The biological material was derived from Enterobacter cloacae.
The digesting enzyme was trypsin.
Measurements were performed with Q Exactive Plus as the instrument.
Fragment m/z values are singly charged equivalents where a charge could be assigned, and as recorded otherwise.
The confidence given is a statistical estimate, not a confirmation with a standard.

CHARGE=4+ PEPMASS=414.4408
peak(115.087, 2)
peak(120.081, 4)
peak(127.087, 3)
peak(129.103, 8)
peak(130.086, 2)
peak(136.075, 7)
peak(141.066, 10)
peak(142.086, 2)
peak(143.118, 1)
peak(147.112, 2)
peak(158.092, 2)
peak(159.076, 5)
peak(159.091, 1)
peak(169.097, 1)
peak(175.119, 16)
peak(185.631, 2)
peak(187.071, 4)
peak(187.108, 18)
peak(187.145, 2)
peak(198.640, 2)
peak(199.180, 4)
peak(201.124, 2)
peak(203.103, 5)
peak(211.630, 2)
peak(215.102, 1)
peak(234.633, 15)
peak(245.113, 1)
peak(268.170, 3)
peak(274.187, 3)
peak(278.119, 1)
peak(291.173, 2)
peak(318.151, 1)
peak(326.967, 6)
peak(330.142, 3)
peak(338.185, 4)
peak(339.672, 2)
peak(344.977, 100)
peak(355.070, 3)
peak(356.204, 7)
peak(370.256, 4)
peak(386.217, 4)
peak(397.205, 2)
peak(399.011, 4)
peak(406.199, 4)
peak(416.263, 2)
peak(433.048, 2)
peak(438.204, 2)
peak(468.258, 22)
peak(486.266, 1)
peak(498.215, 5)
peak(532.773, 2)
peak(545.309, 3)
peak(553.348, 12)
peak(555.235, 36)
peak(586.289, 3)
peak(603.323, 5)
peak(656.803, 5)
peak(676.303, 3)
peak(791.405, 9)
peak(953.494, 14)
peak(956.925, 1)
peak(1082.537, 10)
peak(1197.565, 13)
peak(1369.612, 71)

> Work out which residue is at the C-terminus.
The residue is arginine (R).

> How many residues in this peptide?
Length: 14 residues.

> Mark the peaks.
y1	175.119
y3	416.263
y4	545.309
y7	953.494
y8	1082.537
y9	1197.565
y10(2+)	656.803
y10(3+)	438.204
y11	1369.612
b2	187.071
b9(2+)	498.215
y1-17	158.092
y11-18(2+)	676.303
a2	159.076

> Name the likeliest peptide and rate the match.
ADVGDDEHRDELQR, probability 0.99

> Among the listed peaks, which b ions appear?
b2 and b9.